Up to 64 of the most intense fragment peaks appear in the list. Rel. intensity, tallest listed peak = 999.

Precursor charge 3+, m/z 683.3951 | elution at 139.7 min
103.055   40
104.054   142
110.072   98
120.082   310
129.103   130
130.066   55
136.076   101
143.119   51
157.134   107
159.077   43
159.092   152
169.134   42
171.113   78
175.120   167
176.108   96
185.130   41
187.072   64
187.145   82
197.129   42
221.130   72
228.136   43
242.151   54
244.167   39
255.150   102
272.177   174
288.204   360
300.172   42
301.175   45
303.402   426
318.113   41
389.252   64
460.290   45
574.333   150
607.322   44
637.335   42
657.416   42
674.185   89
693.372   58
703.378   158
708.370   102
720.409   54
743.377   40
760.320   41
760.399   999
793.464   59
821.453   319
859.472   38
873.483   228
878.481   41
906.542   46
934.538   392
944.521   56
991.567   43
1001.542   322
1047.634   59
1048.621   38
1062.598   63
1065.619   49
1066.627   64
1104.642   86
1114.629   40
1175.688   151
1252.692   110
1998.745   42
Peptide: TLGDHLALLIGAIGENATIR
P(correct): 0.90
Mods: none; Intensity explained: 62%; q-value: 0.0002; Protein match: Elongation factor Ts, mitochondrial (mEFTs, Q9VJC7); Taxon: Drosophila melanogaster; Precursor neutral mass: 2047.163 Da; Order taken from the database: T1-L6
Annotation: 175.120 [y1], 288.204 [y2], 389.252 [y3], 460.290 [y4], 574.333 [y5], 703.378 [y6], 760.399 [y7], 873.483 [y8], 944.521 [y9], 1001.542 [y10], 1114.629 [y11], 637.335 [b6], 708.370 [b7], 821.453 [b8], 934.538 [b9], 1047.634 [b10], 1104.642 [b11], 1175.688 [b12], 743.377 [y7-NH3], 197.129 [b2-H2O], 187.145 [a2], 244.167 [a3], 793.464 [a8], 906.542 [a9], 143.119 [internal LG-CO], 157.134 [internal LA-CO], 159.077 [internal GE-CO], 171.113 [internal LG], 185.130 [internal LA], 187.072 [internal GE], 242.151 [internal IGA], 110.072 [Imm-H]

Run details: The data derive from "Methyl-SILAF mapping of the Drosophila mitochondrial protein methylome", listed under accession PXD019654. Material from Drosophila melanogaster was analysed. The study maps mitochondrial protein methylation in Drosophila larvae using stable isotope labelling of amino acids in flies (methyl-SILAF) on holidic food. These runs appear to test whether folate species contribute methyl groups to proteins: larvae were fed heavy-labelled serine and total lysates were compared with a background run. The protein sample was treated with trypsin for digestion. The spectra were recorded with HCD fragmentation.